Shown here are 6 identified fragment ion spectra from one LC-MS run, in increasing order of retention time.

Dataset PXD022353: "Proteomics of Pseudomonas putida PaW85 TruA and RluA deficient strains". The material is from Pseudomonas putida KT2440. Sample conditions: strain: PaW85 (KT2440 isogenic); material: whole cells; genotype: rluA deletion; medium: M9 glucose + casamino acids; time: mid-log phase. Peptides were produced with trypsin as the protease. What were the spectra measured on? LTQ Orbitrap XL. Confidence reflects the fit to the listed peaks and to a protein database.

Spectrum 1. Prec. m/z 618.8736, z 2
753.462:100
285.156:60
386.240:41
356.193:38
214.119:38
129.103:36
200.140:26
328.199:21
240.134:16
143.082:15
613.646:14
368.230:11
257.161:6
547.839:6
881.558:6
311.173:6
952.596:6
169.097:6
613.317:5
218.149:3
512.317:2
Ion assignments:
y1-18: 129.103
b2: 143.082
int PA: 169.097
y2-18: 200.140
b3: 214.119
y2: 218.149
int PAA: 240.134
a4: 257.161
b4: 285.156
a5: 328.199
b5: 356.193
y4-18: 368.230
y4: 386.240
y11^2+: 512.317
y12^2+: 547.839
y8: 753.462
y9: 881.558
y10: 952.596
Possible peptides:
#1 AAAAAKPAAKPAAK	very high, 99%
Error: -1.9 ppm | Matched intensity: 95% | Bond coverage: 7 of 13

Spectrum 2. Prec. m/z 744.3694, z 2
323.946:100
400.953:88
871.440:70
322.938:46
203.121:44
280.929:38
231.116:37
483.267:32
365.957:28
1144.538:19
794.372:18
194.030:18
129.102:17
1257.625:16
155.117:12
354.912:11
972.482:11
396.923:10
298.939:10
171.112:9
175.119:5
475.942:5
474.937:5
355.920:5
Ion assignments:
y1: 175.119
a2: 203.121
b2: 231.116
y4: 483.267
y7: 871.440
y8: 972.482
y10: 1144.538
y11: 1257.625
Possible peptides:
#1 VMLGDTPYQPNPR	very high, 99%
Error: +0.3 ppm | Matched intensity: 36% | Bond coverage: 6 of 12

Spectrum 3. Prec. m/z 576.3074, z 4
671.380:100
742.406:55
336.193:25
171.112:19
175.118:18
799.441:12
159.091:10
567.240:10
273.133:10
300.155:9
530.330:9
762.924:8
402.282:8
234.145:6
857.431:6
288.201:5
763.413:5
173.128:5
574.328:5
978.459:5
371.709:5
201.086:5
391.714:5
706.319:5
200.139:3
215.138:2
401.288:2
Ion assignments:
b2: 171.112
y1: 175.118
int AE: 201.086
b3: 300.155
y6^2+: 336.193
y7-17^2+: 391.714
y3: 402.282
y5: 574.328
y6: 671.380
y7: 799.441
Possible peptides:
#1 VAELIGEHLQENGLQPGDVKR	high, 90%
Error: -3.1 ppm | Matched intensity: 58% | Bond coverage: 7 of 20

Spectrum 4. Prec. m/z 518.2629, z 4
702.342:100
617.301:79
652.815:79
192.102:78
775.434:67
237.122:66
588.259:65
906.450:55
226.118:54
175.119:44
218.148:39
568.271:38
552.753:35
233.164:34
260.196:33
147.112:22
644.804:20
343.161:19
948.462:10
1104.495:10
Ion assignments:
y1: 147.112
y2: 218.148
int PQ: 226.118
b4: 343.161
b6: 568.271
y12^2+: 617.301
y13^2+: 652.815
y14^2+: 702.342
y9: 948.462
Possible peptides:
#1 VDGAPQVVAEGVSKEAAEDAK	high, 90%
Error: -2.5 ppm | Matched intensity: 47% | Bond coverage: 8 of 20

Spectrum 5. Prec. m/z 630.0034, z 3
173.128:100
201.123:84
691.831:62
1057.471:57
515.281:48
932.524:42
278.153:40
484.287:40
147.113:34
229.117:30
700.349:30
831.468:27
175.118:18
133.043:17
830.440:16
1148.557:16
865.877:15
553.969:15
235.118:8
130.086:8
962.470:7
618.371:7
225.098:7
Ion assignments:
y1-17: 130.086
y1: 147.113
a2: 201.123
b2: 229.117
y2: 278.153
y14^3+: 553.969
y5: 618.371
y14^2+: 830.440
y7: 831.468
y8: 932.524
Possible peptides:
#1 VESHFDKITNVQVIMK	high, 90%
Error: -2.1 ppm | Matched intensity: 42% | Bond coverage: 6 of 15

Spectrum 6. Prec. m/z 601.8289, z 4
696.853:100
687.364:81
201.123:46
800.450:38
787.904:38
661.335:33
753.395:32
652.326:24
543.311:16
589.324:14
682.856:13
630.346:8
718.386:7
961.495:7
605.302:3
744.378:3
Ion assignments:
y2-17: 201.123
y5: 543.311
y6: 630.346
b14-18^2+: 652.326
b14^2+: 661.335
y7: 687.364
b15^2+: 696.853
b16^2+: 753.395
y8: 800.450
Possible peptides:
#1 TGGAFLHHGVVTSGALVIGSPVEAK	high, 90%
Error: -1.9 ppm | Matched intensity: 82% | Bond coverage: 7 of 24